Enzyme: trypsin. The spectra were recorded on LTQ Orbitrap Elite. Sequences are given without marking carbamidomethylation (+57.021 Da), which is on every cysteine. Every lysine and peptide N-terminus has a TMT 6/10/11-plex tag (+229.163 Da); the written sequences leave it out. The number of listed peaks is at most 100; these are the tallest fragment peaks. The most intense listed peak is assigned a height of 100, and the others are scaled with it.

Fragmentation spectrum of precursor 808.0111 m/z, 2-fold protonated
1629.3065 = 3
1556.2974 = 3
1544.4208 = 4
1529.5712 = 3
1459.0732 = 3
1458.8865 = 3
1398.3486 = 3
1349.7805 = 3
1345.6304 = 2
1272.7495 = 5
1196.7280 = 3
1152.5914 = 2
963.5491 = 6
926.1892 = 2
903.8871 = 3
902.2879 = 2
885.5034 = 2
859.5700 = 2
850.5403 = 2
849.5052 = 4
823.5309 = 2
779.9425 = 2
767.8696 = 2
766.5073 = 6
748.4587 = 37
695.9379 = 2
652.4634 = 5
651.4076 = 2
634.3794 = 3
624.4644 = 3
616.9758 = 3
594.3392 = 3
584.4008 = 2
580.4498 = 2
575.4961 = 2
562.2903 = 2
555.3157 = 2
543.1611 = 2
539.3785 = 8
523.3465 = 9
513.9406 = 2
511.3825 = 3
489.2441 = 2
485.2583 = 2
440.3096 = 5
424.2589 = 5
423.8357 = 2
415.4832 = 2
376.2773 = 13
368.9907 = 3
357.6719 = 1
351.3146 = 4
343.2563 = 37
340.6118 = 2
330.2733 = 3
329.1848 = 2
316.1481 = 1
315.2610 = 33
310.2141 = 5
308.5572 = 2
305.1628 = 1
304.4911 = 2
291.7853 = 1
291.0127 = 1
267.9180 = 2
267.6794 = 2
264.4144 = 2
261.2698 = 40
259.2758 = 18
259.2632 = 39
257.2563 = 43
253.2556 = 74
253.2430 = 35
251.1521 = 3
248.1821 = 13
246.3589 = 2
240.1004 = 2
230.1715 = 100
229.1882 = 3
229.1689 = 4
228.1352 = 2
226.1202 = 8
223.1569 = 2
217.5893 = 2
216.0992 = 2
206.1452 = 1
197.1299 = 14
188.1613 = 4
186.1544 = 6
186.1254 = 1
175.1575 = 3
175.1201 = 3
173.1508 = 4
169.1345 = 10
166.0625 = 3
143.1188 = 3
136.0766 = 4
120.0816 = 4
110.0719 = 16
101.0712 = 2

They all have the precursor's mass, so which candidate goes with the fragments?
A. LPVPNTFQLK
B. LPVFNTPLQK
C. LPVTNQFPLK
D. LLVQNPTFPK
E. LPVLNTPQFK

E. Matched b and y ions stand at 5 for A, 5 for B, 5 for C, 3 for D and 12 for E.

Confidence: very high, 99%
Peaks accounted for: 101.07 imm(Q), 120.08 imm(F), 230.17 intact tag, 310.21 internal PVL, 315.26 a_1+, 329.18 internal LNT, 343.26 b_1+, 376.28 y_1+, 424.26 internal PVLN, 440.31 b_2+, 511.38 a_3+, 523.35 y_2+, 539.38 b_3+, 624.46 a_4+, 634.38 y_3-NH3+, 651.41 y_3+, 652.46 b_4+, 748.46 y_4+, 766.51 b_5+, 849.51 y_5+, 963.55 y_6+, 1272.75 y_9+